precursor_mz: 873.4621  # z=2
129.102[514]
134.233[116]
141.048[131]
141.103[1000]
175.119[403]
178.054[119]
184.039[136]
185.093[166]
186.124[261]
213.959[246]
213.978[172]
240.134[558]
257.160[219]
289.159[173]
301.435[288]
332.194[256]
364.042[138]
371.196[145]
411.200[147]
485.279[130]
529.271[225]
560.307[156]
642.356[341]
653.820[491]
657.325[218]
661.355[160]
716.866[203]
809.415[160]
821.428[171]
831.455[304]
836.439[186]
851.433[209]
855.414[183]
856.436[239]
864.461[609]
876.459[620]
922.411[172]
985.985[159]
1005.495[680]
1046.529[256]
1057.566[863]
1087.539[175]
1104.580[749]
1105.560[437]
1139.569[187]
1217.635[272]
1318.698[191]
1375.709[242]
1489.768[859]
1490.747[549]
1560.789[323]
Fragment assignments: 175.119 [y1+], 289.159 [y2+], 560.307 [y5+], 661.355 [y6+], 876.459 [y8+], 1005.495 [y9+], 1104.580 [y10+], 1217.635 [y11+], 1318.698 [y12+], 1375.709 [y13+], 716.866 [y14++], 1489.768 [y15+], 1560.789 [y16+], 186.124 [b1+], 257.160 [b2+], 529.271 [b6+], 642.356 [b7+], 1087.539 [y10-NH3+], 240.134 [b2-NH3+], 411.200 [b5-NH3+], 864.461 [parent-H2O++]
Candidates, best first: {"[Carbamidomethyl]-KAGGGTIVENTTTGINR": "likely, 75%", "K[Carbamidomethyl]AGGGTIVENTTTGINR": "unlikely, 10%"}
Source protein: N-acetyltaurine hydrolase (pter, Q0P3Z2) | Position in protein: 89-105 | Protein's organism: Danio rerio

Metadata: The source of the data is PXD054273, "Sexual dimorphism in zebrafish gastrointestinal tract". Biological source: Danio rerio. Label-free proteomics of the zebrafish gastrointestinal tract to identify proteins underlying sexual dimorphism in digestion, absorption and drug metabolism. Recorded for this sample: material: gastrointestinal tract. Enzyme used for proteolysis: trypsin. Tandem mass spectra were obtained on Q Exactive HF by means of HCD fragmentation.